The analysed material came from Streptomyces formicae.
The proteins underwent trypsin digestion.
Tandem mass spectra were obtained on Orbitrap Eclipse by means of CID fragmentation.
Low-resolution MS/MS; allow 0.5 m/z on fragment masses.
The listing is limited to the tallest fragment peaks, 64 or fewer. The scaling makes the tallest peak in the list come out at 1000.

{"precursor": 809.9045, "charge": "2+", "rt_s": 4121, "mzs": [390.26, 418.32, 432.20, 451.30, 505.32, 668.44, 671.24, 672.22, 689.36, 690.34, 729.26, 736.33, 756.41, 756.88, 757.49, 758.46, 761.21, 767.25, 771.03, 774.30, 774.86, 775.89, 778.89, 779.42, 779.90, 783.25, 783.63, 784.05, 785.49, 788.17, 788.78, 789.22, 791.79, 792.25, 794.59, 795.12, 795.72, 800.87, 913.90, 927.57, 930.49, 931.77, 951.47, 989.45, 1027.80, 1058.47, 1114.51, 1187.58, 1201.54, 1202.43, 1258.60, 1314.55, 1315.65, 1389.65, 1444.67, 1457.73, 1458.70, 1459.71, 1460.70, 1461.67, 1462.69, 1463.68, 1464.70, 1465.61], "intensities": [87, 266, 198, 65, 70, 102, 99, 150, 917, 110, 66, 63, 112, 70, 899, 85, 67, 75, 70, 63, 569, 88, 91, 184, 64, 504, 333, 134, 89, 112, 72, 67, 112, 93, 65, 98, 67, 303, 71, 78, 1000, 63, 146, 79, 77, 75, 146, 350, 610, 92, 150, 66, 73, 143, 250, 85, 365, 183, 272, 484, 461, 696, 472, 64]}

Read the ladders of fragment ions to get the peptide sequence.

The precursor is at m/z 809.9045, its charge is 2+, and its neutral mass is 1617.794 Da.

The y series goes from the C-terminus, and its starting value is water plus a proton (19.018):
y 432.20: +413.18 = an unresolved gap
y 689.36: +257.16 = a gap that could be A + W, or C(+57.02) + P, or E + Q, or R + T
y 951.47: +262.11 = a gap that could be D + F, or D + M(+15.99), or M + M, or V + Y
y 1114.51: +163.04 = Y
y 1201.54: +87.03 = S
MH+ minus the last y ion: 417.26 = L/I with the terminal +304.21

b ions, from the N-terminus, starting at a proton (1.007):
b1 418.32: +417.31 = L/I with the terminal +304.21
b2 505.32: +87.00 = S
b3 668.44: +163.12 = Y
b5 930.49: +262.05 = a gap that could be D + F, or D + M(+15.99), or M + M, or V + Y
b6 1058.47: +127.98 = Q
b7 1187.58: +129.11 = E
b8 1258.60: +71.02 = A
b9 1315.65: +57.05 = G
b10 1444.67: +129.02 = E
From: last b ion; to: whole peptide (MH+ - H2O); difference: 156.12 = R

These singly charged ions give only part of the sequence: (tmtpro)-LSY(262.05 Da)QEAGER. Mass does not tell L from I, so L stands for either.

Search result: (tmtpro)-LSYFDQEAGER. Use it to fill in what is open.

262.05 = FD (calculated 262.095)
The peptide's calculated mass is 1617.796 Da.

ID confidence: confident
Ions assigned: 930.49 = b5, 689.36 = y6, 1201.54 = y10, 1187.58 = b7, 800.87 = parent-H2O²⁺, 418.32 = b1, 1444.67 = b10, 432.20 = y4, 1258.60 = b8, 672.22 = y6-NH3, 1114.51 = y9, 951.47 = y8, 690.34 = y6+i, 668.44 = b3, 671.24 = y6-H2O, 1202.43 = y10+i, 390.26 = a1, 1058.47 = b6, 1315.65 = b9, 505.32 = b2